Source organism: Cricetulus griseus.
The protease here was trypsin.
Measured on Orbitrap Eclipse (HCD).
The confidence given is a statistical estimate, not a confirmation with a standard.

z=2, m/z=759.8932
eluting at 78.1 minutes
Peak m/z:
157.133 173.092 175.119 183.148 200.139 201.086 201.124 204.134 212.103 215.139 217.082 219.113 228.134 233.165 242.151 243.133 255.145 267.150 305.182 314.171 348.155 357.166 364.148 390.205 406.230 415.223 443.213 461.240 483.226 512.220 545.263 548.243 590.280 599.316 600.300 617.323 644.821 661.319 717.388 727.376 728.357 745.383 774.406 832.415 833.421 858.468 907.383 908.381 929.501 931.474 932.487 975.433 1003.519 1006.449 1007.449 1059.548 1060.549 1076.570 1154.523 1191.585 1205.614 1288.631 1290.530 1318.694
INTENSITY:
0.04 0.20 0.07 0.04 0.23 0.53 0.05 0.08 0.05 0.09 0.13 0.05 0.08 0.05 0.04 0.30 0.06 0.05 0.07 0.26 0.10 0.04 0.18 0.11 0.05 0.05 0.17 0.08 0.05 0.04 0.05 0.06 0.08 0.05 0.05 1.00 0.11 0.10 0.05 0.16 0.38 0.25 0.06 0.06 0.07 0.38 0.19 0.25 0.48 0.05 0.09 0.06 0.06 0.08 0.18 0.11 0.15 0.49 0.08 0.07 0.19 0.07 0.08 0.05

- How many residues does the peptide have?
  Residue count: 14.

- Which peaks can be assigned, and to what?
  y2+ +GK 204.134
y3+ +T 305.182
y4+ +T 406.230
y6+ +PN 617.323
y7+ +Q 745.383
y8+ +I 858.468
y9+ +A 929.501
y10+ +F 1076.570
y11+ +E 1205.614
y12+ +L 1318.694
b2+ +AE 201.086
b3+ +L 314.171
b4+ +E 443.213
b5+ +F 590.280
b6+ +A 661.319
b7+ +I 774.406
y6-H2O+ 599.316
y6-NH3+ 600.300
y7-H2O+ 727.376
y7-NH3+ 728.357
y10-NH3+ 1059.548
a2+ 173.092
int. PN 212.103
int. EL-CO 215.139
int. FA 219.113
int. IQ 242.151
int. EL 243.133
int. EFA 348.155
int. LEF 390.205
int. LEFA 461.240

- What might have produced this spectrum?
  AELEFAIQPNTTGK
Conf.: 0.99

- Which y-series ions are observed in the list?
  y2, y3, y4, y6, y7, y8, y9, y10, y11 and y12.

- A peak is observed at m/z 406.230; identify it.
  The annotation at m/z 406.230 is y4+, which stands for the last 4 residues (TTGK), charge 1+.

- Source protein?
  Radixin (H671_4g11399, A0A061I5M2), residues 73 to 86; the same sequence is also encoded elsewhere (other genes: 6).